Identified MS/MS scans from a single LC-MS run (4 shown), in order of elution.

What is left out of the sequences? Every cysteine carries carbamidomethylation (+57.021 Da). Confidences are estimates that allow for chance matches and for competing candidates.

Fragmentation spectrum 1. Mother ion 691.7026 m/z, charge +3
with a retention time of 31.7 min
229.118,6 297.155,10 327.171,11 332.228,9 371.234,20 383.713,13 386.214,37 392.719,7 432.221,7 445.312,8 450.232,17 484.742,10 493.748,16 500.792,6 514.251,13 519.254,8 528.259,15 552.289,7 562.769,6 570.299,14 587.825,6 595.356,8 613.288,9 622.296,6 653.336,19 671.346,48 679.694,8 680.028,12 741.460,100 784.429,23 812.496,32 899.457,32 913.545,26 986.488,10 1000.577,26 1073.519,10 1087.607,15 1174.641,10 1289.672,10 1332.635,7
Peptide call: RSAAPSTLDSSSTAPAQLGKK
Reliability: secure
Calculated monoisotopic mass: 2072.0862 Da; Mass error: -0.1 ppm; Backbone bonds with an ion: 12 of 20; Source protein: Signal recognition particle receptor subunit beta (SRPRB, Q9Y5M8)
Peak assignments:
mz,ion
332.228,y3
445.312,y4
741.460,y7
371.234,y7^2
812.496,y8
913.545,y9
1000.577,y10
500.792,y10^2
1087.607,y11
1174.641,y12
587.825,y12^2
1289.672,y13
386.214,b4
570.299,b6
671.346,b7
784.429,b8
392.719,b8^2
899.457,b9
450.232,b9^2
986.488,b10
493.748,b10^2
1073.519,b11
1332.635,b14
552.289,b6-H2O
653.336,b7-H2O
327.171,b7-H2O^2
383.713,b8-H2O^2
484.742,b10-H2O^2
528.259,b11-H2O^2
622.296,b13-H2O^2
229.118,int LD
297.155,int PAQ
514.251,int PSTLD
595.356,int PAQLGK

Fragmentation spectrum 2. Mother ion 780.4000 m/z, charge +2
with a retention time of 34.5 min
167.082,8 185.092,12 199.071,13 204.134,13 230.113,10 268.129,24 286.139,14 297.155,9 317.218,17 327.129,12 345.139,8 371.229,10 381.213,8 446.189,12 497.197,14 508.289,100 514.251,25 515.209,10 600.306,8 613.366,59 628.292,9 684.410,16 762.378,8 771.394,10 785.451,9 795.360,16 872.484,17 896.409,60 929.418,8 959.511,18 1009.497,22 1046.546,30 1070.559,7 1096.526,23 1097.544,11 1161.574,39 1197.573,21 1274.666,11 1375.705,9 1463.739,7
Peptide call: PSTLDSSSTAPAQLGK
Reliability: secure
Calculated monoisotopic mass: 1558.7839 Da; Mass error: +1.0 ppm; Backbone bonds with an ion: 11 of 15; Source protein: Signal recognition particle receptor subunit beta (SRPRB, Q9Y5M8)
Peak assignments:
mz,ion
204.134,y2
317.218,y3
613.366,y6
684.410,y7
785.451,y8
872.484,y9
959.511,y10
1046.546,y11
1161.574,y12
1274.666,y13
1375.705,y14
185.092,b2
286.139,b3
514.251,b5
167.082,b2-H2O
268.129,b3-H2O
381.213,b4-H2O
929.418,b10-H2O
771.394,p-H2O^2
297.155,int PAQ

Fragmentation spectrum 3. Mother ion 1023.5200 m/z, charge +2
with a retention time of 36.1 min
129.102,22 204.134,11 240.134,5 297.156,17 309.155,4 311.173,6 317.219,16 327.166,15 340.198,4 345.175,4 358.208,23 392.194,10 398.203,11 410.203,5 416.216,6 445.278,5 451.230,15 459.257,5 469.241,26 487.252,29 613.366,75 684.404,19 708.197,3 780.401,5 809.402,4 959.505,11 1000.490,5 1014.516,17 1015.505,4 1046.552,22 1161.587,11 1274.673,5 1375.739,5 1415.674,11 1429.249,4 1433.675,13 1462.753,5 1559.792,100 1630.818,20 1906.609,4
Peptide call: TRSAAPSTLDSSSTAPAQLGK
Reliability: probable
Calculated monoisotopic mass: 2045.0389 Da; Mass error: -6.6 ppm; Backbone bonds with an ion: 12 of 20; Source protein: Signal recognition particle receptor subunit beta (SRPRB, Q9Y5M8)
Peak assignments:
mz,ion
204.134,y2
317.219,y3
445.278,y4
613.366,y6
684.404,y7
959.505,y10
1046.552,y11
1161.587,y12
1274.673,y13
1462.753,y15
1559.792,y16
780.401,y16^2
1630.818,y17
1000.490,b10
1433.675,b15
129.102,y1-H2O
1415.674,b15-H2O
1014.516,p-H2O^2
240.134,int AAP
297.156,int PAQ
327.166,int SAAP

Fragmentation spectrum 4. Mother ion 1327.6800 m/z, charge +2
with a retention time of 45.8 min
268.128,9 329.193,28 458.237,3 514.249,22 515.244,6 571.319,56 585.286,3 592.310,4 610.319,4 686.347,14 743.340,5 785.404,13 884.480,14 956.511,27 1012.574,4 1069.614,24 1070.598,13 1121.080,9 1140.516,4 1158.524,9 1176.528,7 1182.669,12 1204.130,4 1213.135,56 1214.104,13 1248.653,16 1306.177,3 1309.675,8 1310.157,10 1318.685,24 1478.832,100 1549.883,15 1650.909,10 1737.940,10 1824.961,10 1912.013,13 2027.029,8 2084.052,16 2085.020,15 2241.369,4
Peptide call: SAAPSTLDSSSTAPAQLGKKGKEFEF
Reliability: probable
Calculated monoisotopic mass: 2653.3235 Da; Mass error: +8.3 ppm; Backbone bonds with an ion: 14 of 25; Source protein: Signal recognition particle receptor subunit beta (SRPRB, Q9Y5M8)
Peak assignments:
mz,ion
884.480,y7
1012.574,y8
1182.669,y10
1478.832,y13
1549.883,y14
1650.909,y15
1737.940,y16
1824.961,y17
1912.013,y18
956.511,y18^2
2027.029,y19
1121.080,y21^2
1213.135,y23^2
1248.653,y24^2
515.244,b6
1204.130,y23-H2O^2
610.319,b7-H2O
1158.524,b13-H2O
1318.685,p-H2O^2

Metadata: The sample is from Homo sapiens. Note that fragmentation was by HCD.